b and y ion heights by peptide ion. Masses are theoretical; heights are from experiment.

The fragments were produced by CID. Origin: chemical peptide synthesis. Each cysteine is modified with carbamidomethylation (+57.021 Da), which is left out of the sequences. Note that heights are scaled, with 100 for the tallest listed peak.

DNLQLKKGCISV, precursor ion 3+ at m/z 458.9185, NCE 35
[
205.118 | 12 [y2]
230.077 | 15 [b2]
318.202 | 1 [y3]
332.178 | 2 [y6^2]
343.161 | 10 [b3]
356.703 | 3 [b6^2]
396.226 | 4 [y7^2]
420.751 | 10 [b7^2]
449.261 | 50 [b8^2]
452.768 | 7 [y8^2]
471.220 | 3 [b4]
478.233 | 1 [y4]
516.797 | 10 [y9^2]
529.277 | 5 [b9^2]
535.254 | 4 [y5]
573.339 | 55 [y10^2]
584.304 | 8 [b5]
585.819 | 38 [b10^2]
629.335 | 100 [b11^2]
630.361 | 88 [y11^2]
663.349 | 2 [y6]
712.399 | 3 [b6]
791.444 | 1 [y7]
840.494 | 1 [b7]
897.515 | 1 [b8]
904.528 | 1 [y8]
1170.630 | 1 [b10]
]

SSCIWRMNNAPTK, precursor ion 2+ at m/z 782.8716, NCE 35
[
248.160 | 5 [y2]
322.672 | 4 [y6^2]
335.102 | 5 [b3]
345.213 | 43 [y3]
388.192 | 3 [y7^2]
416.250 | 14 [y4]
448.186 | 7 [b4]
461.207 | 3 [b7^2]
466.243 | 6 [y8^2]
518.229 | 3 [b8^2]
530.293 | 14 [y5]
559.282 | 6 [y9^2]
575.250 | 5 [b9^2]
610.769 | 7 [b10^2]
615.824 | 1 [y10^2]
634.265 | 9 [b5]
644.336 | 18 [y6]
659.295 | 2 [b11^2]
695.840 | 18 [y11^2]
709.819 | 11 [b12^2]
739.356 | 33 [y12^2]
775.377 | 20 [y7]
790.366 | 7 [b6]
921.407 | 18 [b7]
931.478 | 12 [y8]
1035.450 | 19 [b8]
1117.557 | 14 [y9]
1149.493 | 26 [b9]
1220.530 | 100 [b10]
1230.641 | 4 [y10]
1317.583 | 4 [b11]
1390.672 | 9 [y11]
1418.630 | 10 [b12]
]

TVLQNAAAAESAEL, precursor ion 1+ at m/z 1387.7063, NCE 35
[
419.214 | 1 [y4]
442.266 | 1 [b4]
548.256 | 1 [y5]
556.309 | 1 [b5]
619.293 | 1 [y6]
627.346 | 3 [b6]
690.330 | 4 [y7]
698.383 | 8 [b7]
761.368 | 6 [y8]
769.420 | 19 [b8]
832.405 | 4 [y9]
840.457 | 22 [b9]
946.448 | 6 [y10]
969.500 | 47 [b10]
1056.532 | 37 [b11]
1074.506 | 14 [y11]
1127.569 | 45 [b12]
1187.590 | 18 [y12]
1256.612 | 100 [b13]
1286.659 | 1 [y13]
]

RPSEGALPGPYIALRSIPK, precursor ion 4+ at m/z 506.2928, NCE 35
[
147.113 | 1 [y1]
171.100 | 1 [b3^2]
179.128 | 1 [y3^2]
200.799 | 1 [y5^3]
244.166 | 1 [y2]
254.161 | 1 [b2]
262.173 | 1 [y7^3]
264.132 | 1 [b5^2]
299.651 | 3 [b6^2]
299.868 | 3 [y8^3]
300.695 | 1 [y5^2]
341.193 | 1 [b3]
354.222 | 1 [y9^3]
356.193 | 45 [b7^2]
357.237 | 3 [y6^2]
357.250 | 3 [y3]
386.573 | 1 [y10^3]
404.719 | 1 [b8^2]
405.580 | 1 [y11^3]
433.230 | 2 [b9^2]
444.282 | 1 [y4]
449.298 | 1 [y8^2]
470.236 | 1 [b4]
499.305 | 1 [y14^3]
518.312 | 1 [y15^3]
527.257 | 1 [b5]
530.829 | 1 [y9^2]
555.974 | 1 [b16^3]
561.326 | 1 [y16^3]
563.288 | 1 [b11^2]
579.356 | 2 [y10^2]
590.337 | 2 [y17^3]
593.669 | 1 [b17^3]
598.294 | 15 [b6]
600.383 | 1 [y5]
607.866 | 4 [y11^2]
622.688 | 1 [y18^3]
655.349 | 1 [b13^2]
656.393 | 100 [y12^2]
711.378 | 11 [b7]
713.467 | 3 [y6]
748.453 | 1 [y14^2]
776.964 | 1 [y15^2]
784.504 | 1 [y7]
808.431 | 1 [b8]
833.457 | 1 [b16^2]
841.485 | 1 [y16^2]
865.453 | 1 [b9]
889.999 | 1 [b17^2]
897.588 | 1 [y8]
1060.651 | 1 [y9]
]

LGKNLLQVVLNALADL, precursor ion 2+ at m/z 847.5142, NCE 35
[
247.129 | 2 [y2]
299.208 | 6 [b3]
318.166 | 2 [y3]
413.251 | 4 [b4]
431.250 | 5 [y4]
483.311 | 7 [b9^2]
502.287 | 6 [y5]
526.335 | 9 [b5]
596.874 | 2 [b11^2]
616.330 | 16 [y6]
632.393 | 15 [b12^2]
639.419 | 29 [b6]
688.935 | 13 [b13^2]
724.453 | 21 [b14^2]
729.414 | 33 [y7]
762.461 | 3 [y14^2]
767.477 | 27 [b7]
781.967 | 100 [b15^2]
828.483 | 27 [y8]
866.546 | 45 [b8]
927.551 | 12 [y9]
965.614 | 54 [b9]
1055.609 | 15 [y10]
1078.698 | 32 [b10]
1168.694 | 7 [y11]
1192.741 | 13 [b11]
1263.778 | 16 [b12]
1281.778 | 1 [y12]
1376.862 | 5 [b13]
1395.821 | 1 [y13]
1447.900 | 2 [b14]
1523.916 | 1 [y14]
1562.927 | 1 [b15]
]

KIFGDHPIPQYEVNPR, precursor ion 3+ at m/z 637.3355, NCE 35
[
195.131 | 1 [b3^2]
242.186 | 1 [b2]
243.145 | 1 [y4^2]
272.172 | 1 [y2]
281.155 | 1 [b5^2]
349.685 | 1 [b6^2]
386.215 | 1 [y3]
389.198 | 2 [y6^2]
389.255 | 2 [b3]
398.211 | 2 [b7^2]
446.276 | 2 [b4]
453.227 | 1 [y7^2]
454.753 | 28 [b8^2]
485.283 | 2 [y4]
501.754 | 100 [y8^2]
558.296 | 1 [y9^2]
561.303 | 1 [b5]
567.309 | 2 [b10^2]
606.822 | 6 [y10^2]
614.326 | 3 [y5]
648.840 | 1 [b11^2]
675.352 | 2 [y11^2]
698.362 | 6 [b6]
713.362 | 2 [b12^2]
732.865 | 1 [y12^2]
761.376 | 2 [y13^2]
762.896 | 1 [b13^2]
777.389 | 10 [y6]
795.415 | 1 [b7]
819.917 | 1 [b14^2]
834.910 | 16 [y14^2]
868.444 | 1 [b15^2]
891.452 | 23 [y15^2]
905.448 | 1 [y7]
908.499 | 62 [b8]
1002.500 | 26 [y8]
1005.552 | 1 [b9]
1115.584 | 1 [y9]
1133.610 | 1 [b10]
1212.637 | 1 [y10]
]

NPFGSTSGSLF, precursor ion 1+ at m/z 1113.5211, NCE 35
[
359.171 | 4 [b3]
366.202 | 1 [y3]
416.193 | 3 [b4]
423.224 | 2 [y4]
503.225 | 7 [b5]
510.256 | 4 [y5]
604.273 | 9 [b6]
611.304 | 7 [y6]
691.305 | 12 [b7]
698.336 | 6 [y7]
748.326 | 12 [b8]
755.357 | 26 [y8]
835.358 | 34 [b9]
902.425 | 38 [y9]
948.442 | 100 [b10]
999.478 | 62 [y10]
]

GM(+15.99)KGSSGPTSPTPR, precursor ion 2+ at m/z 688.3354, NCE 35
[
205.064 | 3 [b2]
272.172 | 15 [y2]
311.137 | 4 [b7^2]
333.159 | 18 [b3]
373.219 | 5 [y3]
378.206 | 6 [y7^2]
390.181 | 5 [b4]
406.717 | 2 [y8^2]
410.187 | 5 [b9^2]
450.233 | 4 [y9^2]
470.272 | 47 [y4]
477.213 | 6 [b5]
502.229 | 21 [b11^2]
522.259 | 6 [y11^2]
552.753 | 4 [b12^2]
557.304 | 44 [y5]
564.245 | 20 [b6]
586.307 | 99 [y12^2]
601.280 | 25 [b13^2]
621.266 | 20 [b7]
658.352 | 99 [y6]
718.319 | 5 [b8]
755.405 | 41 [y7]
812.426 | 44 [y8]
819.367 | 13 [b9]
899.458 | 46 [y9]
906.399 | 22 [b10]
986.490 | 44 [y10]
1003.451 | 2 [b11]
1043.512 | 100 [y11]
1104.499 | 10 [b12]
1171.607 | 7 [y12]
1201.552 | 11 [b13]
]

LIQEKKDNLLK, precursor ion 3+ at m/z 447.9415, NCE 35
[
147.113 | 3 [y1]
187.144 | 1 [y3^2]
227.175 | 19 [b2]
244.166 | 1 [y4^2]
260.197 | 2 [y2]
301.679 | 1 [y5^2]
306.689 | 1 [b5^2]
355.234 | 4 [b3]
365.727 | 2 [y6^2]
373.281 | 2 [y3]
428.250 | 7 [b7^2]
429.774 | 39 [y7^2]
484.277 | 6 [b4]
485.272 | 20 [b8^2]
487.324 | 8 [y4]
494.295 | 11 [y8^2]
541.814 | 9 [b9^2]
558.325 | 100 [y9^2]
598.356 | 10 [b10^2]
602.351 | 5 [y5]
612.372 | 2 [b5]
614.867 | 40 [y10^2]
730.446 | 3 [y6]
740.466 | 1 [b6]
855.493 | 1 [b7]
858.541 | 2 [y7]
969.536 | 3 [b8]
987.583 | 1 [y8]
1082.620 | 1 [b9]
]

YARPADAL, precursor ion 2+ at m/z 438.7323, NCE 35
[
132.102 | 11 [y1]
203.139 | 7 [y2]
235.108 | 13 [b2]
280.153 | 1 [b5^2]
318.166 | 3 [y3]
321.682 | 1 [y6^2]
337.666 | 2 [b6^2]
357.201 | 1 [y7^2]
373.185 | 100 [b7^2]
389.203 | 1 [y4]
391.209 | 27 [b3]
486.256 | 27 [y5]
488.262 | 1 [b4]
559.299 | 10 [b5]
642.357 | 43 [y6]
674.326 | 20 [b6]
713.394 | 5 [y7]
745.363 | 92 [b7]
]

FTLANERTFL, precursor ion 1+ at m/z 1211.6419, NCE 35
[
362.207 | 1 [b3]
380.218 | 1 [y3]
433.245 | 3 [b4]
536.319 | 78 [y4]
547.287 | 4 [b5]
665.362 | 14 [y5]
676.330 | 10 [b6]
779.405 | 11 [y6]
832.431 | 100 [b7]
850.442 | 42 [y7]
933.479 | 35 [b8]
963.526 | 23 [y8]
1064.573 | 9 [y9]
1080.547 | 55 [b9]
]

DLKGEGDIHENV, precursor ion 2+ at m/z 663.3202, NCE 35
[
229.118 | 1 [b2]
232.129 | 3 [y2]
357.213 | 3 [b3]
358.167 | 1 [b7^2]
361.172 | 4 [y3]
392.185 | 1 [y7^2]
414.235 | 4 [b4]
483.238 | 9 [b9^2]
485.217 | 1 [y9^2]
498.231 | 22 [y4]
543.277 | 15 [b5]
547.759 | 28 [b10^2]
549.265 | 54 [y10^2]
600.299 | 11 [b6]
604.781 | 75 [b11^2]
605.807 | 100 [y11^2]
611.315 | 44 [y5]
715.326 | 39 [b7]
726.342 | 4 [y6]
783.363 | 22 [y7]
828.410 | 12 [b8]
912.406 | 5 [y8]
965.469 | 22 [b9]
969.427 | 66 [y9]
1094.511 | 14 [b10]
1097.522 | 5 [y10]
1208.554 | 1 [b11]
1210.606 | 1 [y11]
]